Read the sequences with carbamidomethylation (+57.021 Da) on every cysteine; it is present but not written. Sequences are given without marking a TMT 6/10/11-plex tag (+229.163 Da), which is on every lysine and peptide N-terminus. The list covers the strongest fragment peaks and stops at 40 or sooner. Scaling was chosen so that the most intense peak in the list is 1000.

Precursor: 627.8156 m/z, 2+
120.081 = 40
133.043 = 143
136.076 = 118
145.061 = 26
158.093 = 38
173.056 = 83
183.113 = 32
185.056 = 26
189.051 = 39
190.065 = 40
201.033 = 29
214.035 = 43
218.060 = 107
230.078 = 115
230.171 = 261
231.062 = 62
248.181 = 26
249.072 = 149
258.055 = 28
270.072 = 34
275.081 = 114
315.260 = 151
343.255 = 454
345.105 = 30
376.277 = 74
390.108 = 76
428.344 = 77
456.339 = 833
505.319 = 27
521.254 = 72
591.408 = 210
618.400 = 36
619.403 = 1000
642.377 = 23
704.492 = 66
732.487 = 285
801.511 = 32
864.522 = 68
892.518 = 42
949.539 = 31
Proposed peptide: LLYLCGGDD
Reliability: 99%
Modifications: only the fixed ones
Theoretical neutral mass: 1253.6165 Da
Precursor mass error: +0.1 ppm
Share of listed intensity explained: 88%
Backbone bonds with an ion: 7 of 8
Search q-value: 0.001
Observed mass: 1253.617 Da
Order taken from the database: none
Matched peaks: C(cam) immonium at 133.043, Y immonium at 136.076, internal-GD-28 at 145.061, internal-GD at 173.056, internal-CG-28 at 190.065, internal-CG at 218.060, internal-GGD at 230.078, cleaved tag at 230.171, y2-18 at 231.062, y2 at 249.072, internal-CGG at 275.081, a1 at 315.260, b1 at 343.255, y4-18 at 345.105, internal-CGGD at 390.108, a2 at 428.344, b2 at 456.339, a3 at 591.408, b3 at 619.403, a4 at 704.492, b4 at 732.487, a5 at 864.522, b5 at 892.518, b6 at 949.539

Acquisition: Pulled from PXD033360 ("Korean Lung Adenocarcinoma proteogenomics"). The sample derives from Homo sapiens. The sample: material: lung tissue; clinical group: never-smoker lung adenocarcinoma without EGFR or ALK alteration; extract: tryptic peptides, high-pH reversed-phase fraction, global proteome; fraction: 23. Proteins were digested with trypsin. Spectra from Q Exactive, fragmentation method HCD.